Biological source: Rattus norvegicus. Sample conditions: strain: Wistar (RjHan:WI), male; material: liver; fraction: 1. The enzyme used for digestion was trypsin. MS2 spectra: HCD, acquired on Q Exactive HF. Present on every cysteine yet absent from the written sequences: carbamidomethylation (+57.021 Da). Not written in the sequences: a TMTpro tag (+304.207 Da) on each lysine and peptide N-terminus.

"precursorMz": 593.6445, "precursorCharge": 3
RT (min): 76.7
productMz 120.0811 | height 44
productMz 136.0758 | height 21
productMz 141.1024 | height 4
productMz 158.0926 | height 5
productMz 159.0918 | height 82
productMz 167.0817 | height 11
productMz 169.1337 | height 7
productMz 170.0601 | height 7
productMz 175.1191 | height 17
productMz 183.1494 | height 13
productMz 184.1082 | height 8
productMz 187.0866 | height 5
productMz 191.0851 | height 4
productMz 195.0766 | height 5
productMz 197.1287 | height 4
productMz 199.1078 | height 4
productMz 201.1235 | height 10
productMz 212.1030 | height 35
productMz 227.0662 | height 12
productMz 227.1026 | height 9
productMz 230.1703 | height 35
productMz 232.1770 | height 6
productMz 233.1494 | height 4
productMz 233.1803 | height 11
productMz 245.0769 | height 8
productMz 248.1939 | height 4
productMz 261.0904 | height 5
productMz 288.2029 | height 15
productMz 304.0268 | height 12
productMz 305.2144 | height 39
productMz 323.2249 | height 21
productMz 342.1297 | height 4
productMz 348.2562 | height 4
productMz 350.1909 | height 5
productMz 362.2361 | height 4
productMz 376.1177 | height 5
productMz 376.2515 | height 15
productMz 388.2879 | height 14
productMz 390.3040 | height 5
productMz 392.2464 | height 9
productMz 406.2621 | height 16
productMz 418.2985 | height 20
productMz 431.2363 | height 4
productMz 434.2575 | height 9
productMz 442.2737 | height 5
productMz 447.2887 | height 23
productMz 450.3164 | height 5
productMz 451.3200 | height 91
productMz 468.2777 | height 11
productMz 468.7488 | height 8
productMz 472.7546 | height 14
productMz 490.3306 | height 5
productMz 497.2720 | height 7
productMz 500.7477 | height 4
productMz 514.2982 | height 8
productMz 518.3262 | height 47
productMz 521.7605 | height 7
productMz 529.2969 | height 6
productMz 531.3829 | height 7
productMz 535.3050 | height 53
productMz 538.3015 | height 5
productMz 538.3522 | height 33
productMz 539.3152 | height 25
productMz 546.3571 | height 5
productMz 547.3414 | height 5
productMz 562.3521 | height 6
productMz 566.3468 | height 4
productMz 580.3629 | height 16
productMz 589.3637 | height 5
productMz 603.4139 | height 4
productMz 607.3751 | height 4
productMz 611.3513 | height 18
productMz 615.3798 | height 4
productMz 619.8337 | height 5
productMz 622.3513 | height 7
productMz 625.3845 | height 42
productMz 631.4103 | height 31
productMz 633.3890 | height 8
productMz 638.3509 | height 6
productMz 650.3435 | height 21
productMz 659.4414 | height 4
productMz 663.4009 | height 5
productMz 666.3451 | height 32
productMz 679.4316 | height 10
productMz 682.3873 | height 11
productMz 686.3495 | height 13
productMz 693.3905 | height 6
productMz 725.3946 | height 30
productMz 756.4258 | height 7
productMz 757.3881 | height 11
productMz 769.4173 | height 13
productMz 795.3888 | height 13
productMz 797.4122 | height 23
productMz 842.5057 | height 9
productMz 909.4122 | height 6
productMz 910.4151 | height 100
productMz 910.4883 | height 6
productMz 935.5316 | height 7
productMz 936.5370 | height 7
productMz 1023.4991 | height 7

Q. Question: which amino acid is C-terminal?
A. Lysine, K.

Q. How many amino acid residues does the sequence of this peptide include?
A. The peptide has 10 residues.

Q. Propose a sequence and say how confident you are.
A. TEMEDLMSSK - 99%

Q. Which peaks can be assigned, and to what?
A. b(5) = 910.4151, y(1) = 451.3200, b(2) = 535.3050, y(3) = 625.3845, cleaved tag = 305.2144, y(2) = 538.3522, b(3) = 666.3451, b(1) = 406.2621, b(4) = 795.3888, b(6) = 1023.4991, y(4) = 756.4258, a(3) = 638.3509, internal MED = 376.1177, y(3)-H2O = 607.3751

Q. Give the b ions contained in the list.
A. b1, b2, b3, b4, b5 and b6.